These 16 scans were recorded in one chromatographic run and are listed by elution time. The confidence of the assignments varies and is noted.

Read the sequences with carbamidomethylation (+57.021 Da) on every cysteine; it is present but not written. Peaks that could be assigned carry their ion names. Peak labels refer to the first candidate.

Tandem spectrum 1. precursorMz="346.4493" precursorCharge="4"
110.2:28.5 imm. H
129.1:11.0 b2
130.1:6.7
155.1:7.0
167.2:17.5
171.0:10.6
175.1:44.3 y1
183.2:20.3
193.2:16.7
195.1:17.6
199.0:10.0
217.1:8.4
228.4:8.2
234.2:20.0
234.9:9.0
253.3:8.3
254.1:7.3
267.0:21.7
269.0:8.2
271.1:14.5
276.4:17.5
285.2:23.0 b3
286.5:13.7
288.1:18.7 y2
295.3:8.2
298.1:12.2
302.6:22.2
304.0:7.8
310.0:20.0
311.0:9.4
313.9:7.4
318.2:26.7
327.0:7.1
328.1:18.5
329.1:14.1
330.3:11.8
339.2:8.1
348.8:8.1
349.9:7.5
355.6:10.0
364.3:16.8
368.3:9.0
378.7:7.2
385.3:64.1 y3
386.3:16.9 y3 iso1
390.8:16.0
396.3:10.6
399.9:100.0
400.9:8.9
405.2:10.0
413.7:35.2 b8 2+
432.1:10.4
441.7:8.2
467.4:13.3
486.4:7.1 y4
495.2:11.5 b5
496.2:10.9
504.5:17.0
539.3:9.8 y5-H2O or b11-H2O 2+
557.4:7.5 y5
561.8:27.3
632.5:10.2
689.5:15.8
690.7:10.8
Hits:
- AGRPLHGHATPIR (high, 98%)
Intensity explained: 27%
Bonds covered: 8 of 12

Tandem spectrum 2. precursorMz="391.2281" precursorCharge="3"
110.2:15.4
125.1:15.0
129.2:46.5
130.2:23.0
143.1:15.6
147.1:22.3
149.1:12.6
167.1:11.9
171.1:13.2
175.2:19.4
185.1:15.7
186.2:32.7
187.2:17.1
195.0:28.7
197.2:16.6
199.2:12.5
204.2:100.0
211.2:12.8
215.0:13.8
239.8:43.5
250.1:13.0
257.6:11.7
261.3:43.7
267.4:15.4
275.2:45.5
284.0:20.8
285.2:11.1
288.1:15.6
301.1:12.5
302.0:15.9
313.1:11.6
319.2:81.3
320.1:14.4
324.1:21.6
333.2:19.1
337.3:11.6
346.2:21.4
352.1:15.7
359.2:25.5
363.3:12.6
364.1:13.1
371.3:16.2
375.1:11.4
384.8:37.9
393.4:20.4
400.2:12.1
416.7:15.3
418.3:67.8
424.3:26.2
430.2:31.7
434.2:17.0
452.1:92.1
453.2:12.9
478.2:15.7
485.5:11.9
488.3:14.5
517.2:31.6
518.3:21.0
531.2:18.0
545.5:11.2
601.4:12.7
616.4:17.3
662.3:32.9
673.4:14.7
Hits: no confident match

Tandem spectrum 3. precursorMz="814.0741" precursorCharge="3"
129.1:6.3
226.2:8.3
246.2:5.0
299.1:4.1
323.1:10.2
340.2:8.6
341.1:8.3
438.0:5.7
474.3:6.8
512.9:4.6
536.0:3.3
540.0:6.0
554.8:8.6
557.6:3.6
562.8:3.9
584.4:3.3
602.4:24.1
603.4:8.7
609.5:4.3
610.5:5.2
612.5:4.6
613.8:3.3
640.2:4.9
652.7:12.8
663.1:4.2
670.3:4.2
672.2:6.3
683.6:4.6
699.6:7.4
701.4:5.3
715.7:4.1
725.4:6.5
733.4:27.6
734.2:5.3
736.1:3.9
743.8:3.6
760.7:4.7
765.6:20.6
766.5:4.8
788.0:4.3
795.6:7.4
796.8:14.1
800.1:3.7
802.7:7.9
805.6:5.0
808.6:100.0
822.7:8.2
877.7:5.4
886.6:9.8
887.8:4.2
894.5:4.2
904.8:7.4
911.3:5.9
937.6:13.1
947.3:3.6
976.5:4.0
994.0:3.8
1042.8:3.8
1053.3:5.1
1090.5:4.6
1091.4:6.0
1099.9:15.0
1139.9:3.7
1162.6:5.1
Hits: none found

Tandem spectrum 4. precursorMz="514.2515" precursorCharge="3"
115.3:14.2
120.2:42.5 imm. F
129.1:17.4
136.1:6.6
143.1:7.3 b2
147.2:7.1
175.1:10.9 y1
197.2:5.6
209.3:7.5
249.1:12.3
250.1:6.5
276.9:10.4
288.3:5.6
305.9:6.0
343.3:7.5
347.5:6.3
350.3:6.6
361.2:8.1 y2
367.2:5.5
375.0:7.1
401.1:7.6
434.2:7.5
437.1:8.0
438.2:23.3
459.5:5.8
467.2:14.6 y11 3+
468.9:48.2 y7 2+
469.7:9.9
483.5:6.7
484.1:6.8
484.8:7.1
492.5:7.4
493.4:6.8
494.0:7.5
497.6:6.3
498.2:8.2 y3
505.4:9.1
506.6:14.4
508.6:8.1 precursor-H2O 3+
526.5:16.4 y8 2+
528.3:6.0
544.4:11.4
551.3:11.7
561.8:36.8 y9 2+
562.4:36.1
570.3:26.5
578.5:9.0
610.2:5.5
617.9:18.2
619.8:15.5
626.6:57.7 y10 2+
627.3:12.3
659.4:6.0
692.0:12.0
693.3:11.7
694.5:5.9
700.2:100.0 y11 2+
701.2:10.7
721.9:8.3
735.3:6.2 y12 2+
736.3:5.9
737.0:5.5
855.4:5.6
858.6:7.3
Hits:
- AAFEADGRQPHWR (high, 98%)
Intensity explained: 42%
Bonds covered: 9 of 12
Protein's organism: Methylorubrum extorquens

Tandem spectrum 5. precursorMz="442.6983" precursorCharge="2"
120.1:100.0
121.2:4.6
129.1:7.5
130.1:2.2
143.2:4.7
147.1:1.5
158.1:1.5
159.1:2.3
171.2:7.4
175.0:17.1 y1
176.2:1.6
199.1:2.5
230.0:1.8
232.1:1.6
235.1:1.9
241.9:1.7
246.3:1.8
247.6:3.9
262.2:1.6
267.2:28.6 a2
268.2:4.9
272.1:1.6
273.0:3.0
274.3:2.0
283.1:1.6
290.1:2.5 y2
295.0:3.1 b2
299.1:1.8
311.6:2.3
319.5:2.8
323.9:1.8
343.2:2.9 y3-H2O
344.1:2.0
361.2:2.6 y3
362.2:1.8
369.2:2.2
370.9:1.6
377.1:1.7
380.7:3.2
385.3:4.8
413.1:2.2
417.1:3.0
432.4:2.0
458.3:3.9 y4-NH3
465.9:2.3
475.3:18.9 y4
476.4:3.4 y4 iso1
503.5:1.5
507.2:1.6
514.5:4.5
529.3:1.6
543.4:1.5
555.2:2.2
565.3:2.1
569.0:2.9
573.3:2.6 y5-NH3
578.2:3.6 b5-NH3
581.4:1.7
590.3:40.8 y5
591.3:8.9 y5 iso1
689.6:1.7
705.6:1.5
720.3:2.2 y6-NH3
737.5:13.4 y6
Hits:
- FFDNADR (high, 98%)
Intensity explained: 41%
Bonds covered: 6 of 6
Protein's organism: Methylorubrum extorquens

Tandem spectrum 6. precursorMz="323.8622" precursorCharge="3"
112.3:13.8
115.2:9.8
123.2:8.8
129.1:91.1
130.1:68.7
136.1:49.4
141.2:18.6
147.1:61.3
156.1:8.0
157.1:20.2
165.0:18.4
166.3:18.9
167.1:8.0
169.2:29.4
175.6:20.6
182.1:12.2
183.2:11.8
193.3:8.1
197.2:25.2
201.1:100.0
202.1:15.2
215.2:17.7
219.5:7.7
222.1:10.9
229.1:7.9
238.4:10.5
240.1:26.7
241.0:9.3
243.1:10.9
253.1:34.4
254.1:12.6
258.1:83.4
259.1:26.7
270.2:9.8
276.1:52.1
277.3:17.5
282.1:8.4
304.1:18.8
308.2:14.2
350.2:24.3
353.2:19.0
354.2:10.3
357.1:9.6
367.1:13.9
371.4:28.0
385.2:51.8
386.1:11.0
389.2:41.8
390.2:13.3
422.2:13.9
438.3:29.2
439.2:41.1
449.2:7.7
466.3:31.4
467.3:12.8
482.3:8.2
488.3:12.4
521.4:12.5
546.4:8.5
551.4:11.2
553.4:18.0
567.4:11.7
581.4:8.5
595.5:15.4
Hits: no peptide assigned

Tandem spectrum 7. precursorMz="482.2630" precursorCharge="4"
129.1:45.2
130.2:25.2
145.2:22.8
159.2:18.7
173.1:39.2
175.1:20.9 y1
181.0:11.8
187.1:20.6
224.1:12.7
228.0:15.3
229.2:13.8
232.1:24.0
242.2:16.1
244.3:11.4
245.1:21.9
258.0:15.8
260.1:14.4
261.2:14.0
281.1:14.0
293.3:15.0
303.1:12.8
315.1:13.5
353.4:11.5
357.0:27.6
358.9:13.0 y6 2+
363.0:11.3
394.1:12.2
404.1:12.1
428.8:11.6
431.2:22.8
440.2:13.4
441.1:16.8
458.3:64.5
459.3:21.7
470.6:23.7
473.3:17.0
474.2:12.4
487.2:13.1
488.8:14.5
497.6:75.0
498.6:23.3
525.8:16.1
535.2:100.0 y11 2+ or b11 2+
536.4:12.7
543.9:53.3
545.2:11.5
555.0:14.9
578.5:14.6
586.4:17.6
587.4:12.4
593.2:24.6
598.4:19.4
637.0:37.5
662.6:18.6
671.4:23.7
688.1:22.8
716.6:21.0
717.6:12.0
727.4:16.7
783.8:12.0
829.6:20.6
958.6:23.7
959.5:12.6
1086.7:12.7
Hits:
- MTVHFIGAGPGAADLITVR (very low, 30%)

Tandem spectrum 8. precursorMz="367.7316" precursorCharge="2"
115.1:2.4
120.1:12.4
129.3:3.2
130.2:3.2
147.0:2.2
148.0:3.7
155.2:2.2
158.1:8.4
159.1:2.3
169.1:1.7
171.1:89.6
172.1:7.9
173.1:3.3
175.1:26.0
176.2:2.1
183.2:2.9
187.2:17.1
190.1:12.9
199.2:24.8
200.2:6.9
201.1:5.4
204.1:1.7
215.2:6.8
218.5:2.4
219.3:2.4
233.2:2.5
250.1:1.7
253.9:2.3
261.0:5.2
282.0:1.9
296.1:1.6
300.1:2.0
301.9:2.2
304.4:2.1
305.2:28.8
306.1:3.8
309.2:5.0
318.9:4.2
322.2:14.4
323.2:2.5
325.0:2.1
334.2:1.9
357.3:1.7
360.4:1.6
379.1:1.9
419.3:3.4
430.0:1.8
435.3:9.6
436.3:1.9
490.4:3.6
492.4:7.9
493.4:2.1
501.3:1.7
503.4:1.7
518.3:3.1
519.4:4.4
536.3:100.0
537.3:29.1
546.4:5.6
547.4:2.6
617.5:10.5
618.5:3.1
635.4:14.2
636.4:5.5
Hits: none found

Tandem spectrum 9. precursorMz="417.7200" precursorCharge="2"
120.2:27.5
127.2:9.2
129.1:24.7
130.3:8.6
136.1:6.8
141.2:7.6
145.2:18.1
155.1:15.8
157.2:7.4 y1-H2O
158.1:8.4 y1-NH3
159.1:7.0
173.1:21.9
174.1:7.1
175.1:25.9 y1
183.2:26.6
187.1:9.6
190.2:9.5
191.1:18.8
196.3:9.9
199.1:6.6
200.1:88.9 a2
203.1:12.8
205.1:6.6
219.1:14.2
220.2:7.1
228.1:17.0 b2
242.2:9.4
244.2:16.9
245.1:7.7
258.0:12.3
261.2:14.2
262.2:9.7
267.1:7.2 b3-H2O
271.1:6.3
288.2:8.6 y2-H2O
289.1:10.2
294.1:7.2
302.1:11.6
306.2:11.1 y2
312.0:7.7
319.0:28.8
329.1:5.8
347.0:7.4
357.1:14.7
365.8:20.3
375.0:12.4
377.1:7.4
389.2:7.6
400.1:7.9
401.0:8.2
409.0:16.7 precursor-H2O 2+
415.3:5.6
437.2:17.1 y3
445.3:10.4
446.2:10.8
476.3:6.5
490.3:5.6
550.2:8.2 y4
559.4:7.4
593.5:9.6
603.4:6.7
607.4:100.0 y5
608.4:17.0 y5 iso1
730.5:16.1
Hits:
- NLGLMMR (fairly high, 85%)
Intensity explained: 36%
Bonds covered: 5 of 6

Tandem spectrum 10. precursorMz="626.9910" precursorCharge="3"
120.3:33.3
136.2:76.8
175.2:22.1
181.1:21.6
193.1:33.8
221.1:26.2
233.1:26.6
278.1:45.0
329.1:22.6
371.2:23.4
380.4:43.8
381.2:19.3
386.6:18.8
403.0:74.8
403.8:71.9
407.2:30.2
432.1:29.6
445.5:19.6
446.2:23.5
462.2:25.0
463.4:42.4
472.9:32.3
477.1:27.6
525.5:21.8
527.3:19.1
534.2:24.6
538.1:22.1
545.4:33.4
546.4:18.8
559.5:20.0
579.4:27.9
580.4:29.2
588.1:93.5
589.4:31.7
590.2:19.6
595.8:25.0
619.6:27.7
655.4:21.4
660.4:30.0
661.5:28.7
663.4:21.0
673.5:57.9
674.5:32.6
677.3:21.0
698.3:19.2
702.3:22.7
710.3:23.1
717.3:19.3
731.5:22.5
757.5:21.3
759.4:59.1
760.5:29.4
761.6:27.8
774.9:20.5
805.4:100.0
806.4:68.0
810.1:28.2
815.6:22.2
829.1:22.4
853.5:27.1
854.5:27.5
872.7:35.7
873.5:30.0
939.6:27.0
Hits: unassigned

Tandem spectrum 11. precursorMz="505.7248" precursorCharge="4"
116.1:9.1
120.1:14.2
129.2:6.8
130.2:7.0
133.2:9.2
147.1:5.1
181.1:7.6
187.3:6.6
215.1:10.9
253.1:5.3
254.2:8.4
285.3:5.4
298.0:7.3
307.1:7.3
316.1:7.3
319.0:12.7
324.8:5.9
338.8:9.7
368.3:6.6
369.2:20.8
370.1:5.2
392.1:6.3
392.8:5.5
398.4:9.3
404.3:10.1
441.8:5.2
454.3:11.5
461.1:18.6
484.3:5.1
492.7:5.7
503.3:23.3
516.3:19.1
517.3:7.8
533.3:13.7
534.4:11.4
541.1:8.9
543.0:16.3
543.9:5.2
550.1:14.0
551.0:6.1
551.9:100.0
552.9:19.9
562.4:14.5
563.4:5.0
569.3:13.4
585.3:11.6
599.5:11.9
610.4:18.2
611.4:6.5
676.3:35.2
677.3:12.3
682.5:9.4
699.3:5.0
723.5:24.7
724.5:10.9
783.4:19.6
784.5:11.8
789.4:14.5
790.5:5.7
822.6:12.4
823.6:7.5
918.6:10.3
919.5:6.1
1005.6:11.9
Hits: unknown

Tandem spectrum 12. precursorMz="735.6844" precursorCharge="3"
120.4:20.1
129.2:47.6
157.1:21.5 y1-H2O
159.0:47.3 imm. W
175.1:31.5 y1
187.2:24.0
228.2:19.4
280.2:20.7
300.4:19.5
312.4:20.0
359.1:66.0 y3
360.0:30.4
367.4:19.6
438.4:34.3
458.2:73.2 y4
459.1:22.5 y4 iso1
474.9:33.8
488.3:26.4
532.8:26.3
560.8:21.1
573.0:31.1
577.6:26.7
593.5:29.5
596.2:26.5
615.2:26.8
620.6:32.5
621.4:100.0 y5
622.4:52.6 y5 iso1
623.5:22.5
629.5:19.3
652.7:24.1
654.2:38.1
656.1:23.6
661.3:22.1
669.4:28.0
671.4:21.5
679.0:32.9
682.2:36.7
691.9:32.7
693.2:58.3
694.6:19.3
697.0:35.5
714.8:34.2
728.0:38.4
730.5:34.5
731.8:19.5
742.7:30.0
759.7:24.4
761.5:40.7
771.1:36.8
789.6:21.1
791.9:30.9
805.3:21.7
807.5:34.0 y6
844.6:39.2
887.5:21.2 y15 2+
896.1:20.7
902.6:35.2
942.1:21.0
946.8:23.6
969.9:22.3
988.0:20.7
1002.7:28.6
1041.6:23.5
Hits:
- LTCGTHVLSEADNWYVPSR (fairly high, 85%)
Intensity explained: 24%
Bonds covered: 6 of 18

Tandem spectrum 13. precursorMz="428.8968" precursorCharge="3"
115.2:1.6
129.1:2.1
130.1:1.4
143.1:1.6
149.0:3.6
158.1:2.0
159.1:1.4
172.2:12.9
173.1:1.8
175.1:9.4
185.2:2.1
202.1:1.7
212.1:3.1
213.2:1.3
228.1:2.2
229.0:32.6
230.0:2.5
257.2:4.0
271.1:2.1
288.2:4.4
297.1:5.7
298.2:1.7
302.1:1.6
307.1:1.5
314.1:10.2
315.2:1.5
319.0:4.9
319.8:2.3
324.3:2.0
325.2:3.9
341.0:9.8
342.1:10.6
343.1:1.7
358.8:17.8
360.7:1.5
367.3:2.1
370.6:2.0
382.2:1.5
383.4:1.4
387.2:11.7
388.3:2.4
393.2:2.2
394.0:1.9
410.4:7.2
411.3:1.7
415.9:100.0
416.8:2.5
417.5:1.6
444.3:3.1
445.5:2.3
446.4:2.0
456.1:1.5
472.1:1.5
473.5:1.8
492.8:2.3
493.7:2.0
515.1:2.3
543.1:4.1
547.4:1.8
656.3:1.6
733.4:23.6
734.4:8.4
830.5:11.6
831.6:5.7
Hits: no confident match

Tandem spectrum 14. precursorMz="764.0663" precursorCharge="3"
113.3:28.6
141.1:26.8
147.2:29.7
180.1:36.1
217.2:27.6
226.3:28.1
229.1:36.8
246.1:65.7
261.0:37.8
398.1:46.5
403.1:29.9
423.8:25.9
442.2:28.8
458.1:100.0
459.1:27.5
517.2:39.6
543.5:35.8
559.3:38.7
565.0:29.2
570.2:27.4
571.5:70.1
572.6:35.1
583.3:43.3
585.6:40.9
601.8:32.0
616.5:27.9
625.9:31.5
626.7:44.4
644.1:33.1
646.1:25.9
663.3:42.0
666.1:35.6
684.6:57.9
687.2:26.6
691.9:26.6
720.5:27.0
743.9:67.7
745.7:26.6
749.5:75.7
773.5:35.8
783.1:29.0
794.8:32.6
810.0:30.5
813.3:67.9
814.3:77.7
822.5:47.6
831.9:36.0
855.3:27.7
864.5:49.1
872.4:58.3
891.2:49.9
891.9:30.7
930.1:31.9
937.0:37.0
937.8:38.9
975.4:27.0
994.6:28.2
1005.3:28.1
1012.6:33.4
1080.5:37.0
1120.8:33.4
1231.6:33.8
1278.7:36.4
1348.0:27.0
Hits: no reliable match

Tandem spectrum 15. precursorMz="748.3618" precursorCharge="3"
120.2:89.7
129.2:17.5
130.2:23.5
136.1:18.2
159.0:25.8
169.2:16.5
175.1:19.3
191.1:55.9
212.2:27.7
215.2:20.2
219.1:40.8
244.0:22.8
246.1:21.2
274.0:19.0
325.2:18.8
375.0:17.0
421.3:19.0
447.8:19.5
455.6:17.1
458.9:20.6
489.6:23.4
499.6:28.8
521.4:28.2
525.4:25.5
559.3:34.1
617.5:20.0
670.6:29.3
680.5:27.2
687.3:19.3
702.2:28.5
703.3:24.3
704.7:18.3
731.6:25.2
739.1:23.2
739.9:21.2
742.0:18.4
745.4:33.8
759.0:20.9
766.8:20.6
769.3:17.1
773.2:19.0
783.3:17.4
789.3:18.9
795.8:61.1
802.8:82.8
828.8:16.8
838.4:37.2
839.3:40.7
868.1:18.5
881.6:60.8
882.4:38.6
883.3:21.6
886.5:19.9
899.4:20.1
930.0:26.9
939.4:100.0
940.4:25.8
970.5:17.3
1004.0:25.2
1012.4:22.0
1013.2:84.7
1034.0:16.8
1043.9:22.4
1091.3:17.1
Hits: no peptide assigned

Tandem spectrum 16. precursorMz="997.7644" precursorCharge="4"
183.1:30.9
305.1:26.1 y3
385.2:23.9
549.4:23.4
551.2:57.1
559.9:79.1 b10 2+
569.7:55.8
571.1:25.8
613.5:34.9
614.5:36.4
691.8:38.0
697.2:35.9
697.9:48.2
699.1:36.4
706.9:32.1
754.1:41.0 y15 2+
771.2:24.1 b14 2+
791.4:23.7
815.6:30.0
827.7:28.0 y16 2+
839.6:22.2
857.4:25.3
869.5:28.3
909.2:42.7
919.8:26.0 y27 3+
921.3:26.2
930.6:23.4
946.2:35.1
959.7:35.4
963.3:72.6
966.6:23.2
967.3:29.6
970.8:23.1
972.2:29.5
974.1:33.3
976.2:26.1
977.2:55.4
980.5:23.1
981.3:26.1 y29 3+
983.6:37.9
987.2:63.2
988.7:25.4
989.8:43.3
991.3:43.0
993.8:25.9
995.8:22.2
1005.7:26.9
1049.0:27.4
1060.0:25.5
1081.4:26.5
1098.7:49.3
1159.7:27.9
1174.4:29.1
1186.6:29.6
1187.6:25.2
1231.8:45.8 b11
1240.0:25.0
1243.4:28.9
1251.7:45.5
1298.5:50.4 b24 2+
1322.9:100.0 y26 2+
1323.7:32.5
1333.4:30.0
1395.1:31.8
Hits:
- LAEFRVSEDALIPVGAEITADHFIPGQFVDVTGTSTGK (medium, 75%)

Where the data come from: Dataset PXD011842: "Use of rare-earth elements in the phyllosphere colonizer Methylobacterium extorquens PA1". Biological source: Methylorubrum extorquens PA1. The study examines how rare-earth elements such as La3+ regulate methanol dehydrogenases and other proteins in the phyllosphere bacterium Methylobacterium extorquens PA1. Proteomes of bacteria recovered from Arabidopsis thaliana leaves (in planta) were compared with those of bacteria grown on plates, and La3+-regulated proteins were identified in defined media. Conditions of this sample: strain: PA1; material: bacterial cells. The enzyme used for digestion was trypsin. Instrument: Orbitrap Fusion, HCD. Fragments were measured at unit resolution, so match them within 0.5 m/z.